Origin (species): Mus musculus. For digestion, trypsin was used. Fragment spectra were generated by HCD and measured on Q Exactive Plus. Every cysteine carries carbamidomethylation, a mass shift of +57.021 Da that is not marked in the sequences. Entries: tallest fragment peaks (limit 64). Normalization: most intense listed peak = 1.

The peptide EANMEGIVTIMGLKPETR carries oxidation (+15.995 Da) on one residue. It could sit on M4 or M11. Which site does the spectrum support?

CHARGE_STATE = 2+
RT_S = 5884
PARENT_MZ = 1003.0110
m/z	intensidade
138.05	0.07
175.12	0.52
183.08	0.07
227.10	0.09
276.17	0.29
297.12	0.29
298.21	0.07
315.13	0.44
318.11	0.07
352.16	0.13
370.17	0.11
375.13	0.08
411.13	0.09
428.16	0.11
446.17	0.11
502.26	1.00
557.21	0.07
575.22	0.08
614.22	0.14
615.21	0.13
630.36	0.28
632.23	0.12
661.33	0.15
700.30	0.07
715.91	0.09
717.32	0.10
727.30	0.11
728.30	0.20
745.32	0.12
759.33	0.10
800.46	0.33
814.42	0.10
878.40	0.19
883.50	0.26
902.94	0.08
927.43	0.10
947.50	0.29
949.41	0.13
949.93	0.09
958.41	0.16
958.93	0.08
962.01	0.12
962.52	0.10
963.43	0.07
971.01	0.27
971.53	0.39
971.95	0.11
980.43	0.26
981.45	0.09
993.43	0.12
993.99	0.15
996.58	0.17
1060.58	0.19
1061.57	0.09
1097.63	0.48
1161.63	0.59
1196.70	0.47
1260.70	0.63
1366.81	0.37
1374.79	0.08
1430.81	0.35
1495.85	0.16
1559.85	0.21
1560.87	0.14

The modification lies on M11, hence EANMEGIVTIM[+15.9949]GLKPETR. A fit to y10 at 1161.63, y11 at 1260.70 and y13 at 1430.81 is obtained with M11 and not with M4.

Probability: 0.99
Marked peaks: [(175.12, "y1"), (183.08, "b2-H2O"), (227.10, "internal-PE"), (276.17, "y2"), (297.12, "b3-H2O"), (315.13, "b3"), (318.11, "internal-MEG"), (375.13, "internal-NME"), (428.16, "b4-H2O"), (446.17, "b4"), (502.26, "y4"), (557.21, "b5-H2O"), (575.22, "b5"), (614.22, "b6-H2O"), (615.21, "b6-NH3"), (630.36, "y5"), (632.23, "b6"), (715.91, "y13++"), (717.32, "a7"), (727.30, "b7-H2O"), (728.30, "b7-NH3"), (745.32, "b7"), (800.46, "y7"), (883.50, "y8-CH4SO"), (927.43, "b9-H2O"), (947.50, "y8"), (971.01, "precursor-CH4SO++"), (996.58, "y9-CH4SO"), (1060.58, "y9"), (1097.63, "y10-CH4SO"), (1161.63, "y10"), (1196.70, "y11-CH4SO"), (1260.70, "y11"), (1366.81, "y13-CH4SO"), (1430.81, "y13"), (1495.85, "y14-CH4SO"), (1559.85, "y14")]